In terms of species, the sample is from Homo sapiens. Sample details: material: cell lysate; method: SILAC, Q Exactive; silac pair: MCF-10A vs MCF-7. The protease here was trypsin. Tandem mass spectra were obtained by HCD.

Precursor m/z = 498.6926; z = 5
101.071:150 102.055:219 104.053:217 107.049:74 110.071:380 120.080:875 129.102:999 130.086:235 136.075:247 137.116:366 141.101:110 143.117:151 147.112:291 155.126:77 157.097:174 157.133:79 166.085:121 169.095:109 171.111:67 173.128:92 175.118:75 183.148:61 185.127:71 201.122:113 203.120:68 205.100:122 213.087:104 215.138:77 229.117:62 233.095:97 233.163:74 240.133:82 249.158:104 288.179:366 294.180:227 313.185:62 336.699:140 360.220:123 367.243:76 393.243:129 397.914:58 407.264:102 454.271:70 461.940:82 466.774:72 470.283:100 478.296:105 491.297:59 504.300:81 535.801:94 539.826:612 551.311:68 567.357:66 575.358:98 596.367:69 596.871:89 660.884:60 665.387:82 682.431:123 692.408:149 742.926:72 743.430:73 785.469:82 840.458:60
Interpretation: KQLAQIKEMVELPLRHPALFK
Probability: 0.99
Mods: none; Formula: C115H193N31O28S; Calculated monoisotopic mass: 2488.4352 Da; Mass error: -3.4 ppm; From protein: Transitional endoplasmic reticulum ATPase (VCP, P55072); Species: Homo sapiens; Order not shown by the fragments: K1-K7, L14-H16
Ion assignments:
101.071 150 imm(Q)
102.055 219 imm(E)
104.053 217 imm(M)
107.049 74 none
110.071 380 imm(H)
120.080 875 b2-H2O 2+
129.102 999 y1-H2O
130.086 235 y1-NH3
136.075 247 none
137.116 366 none
141.101 110 int PA-CO
143.117 151 none
147.112 291 y1
155.126 77 none
157.097 174 none
157.133 79 int LA-CO
166.085 121 none
169.095 109 int PA
171.111 67 none
173.128 92 none
175.118 75 none
183.148 61 none
185.127 71 int LA
201.122 113 int VE-CO
203.120 68 none
205.100 122 none
213.087 104 none
215.138 77 none
229.117 62 int VE
233.095 97 none
233.163 74 none
240.133 82 b2-NH3
249.158 104 none
288.179 366 y5 2+
294.180 227 y2
313.185 62 int QLA
336.699 140 none
360.220 123 y9 3+
367.243 76 int PLR
393.243 129 none
397.914 58 y10 3+
407.264 102 y3
454.271 70 none
461.940 82 none
466.774 72 none
470.283 100 b8 2+
478.296 105 y4
491.297 59 y8 2+
504.300 81 int PLRH
535.801 94 b9 2+
539.826 612 y9 2+
551.311 68 none
567.357 66 none
575.358 98 y5
596.367 69 y10 2+
596.871 89 y10 2+ iso1
660.884 60 y11 2+
665.387 82 b6-NH3
682.431 123 none
692.408 149 none
742.926 72 none
743.430 73 none
785.469 82 none
840.458 60 y14 2+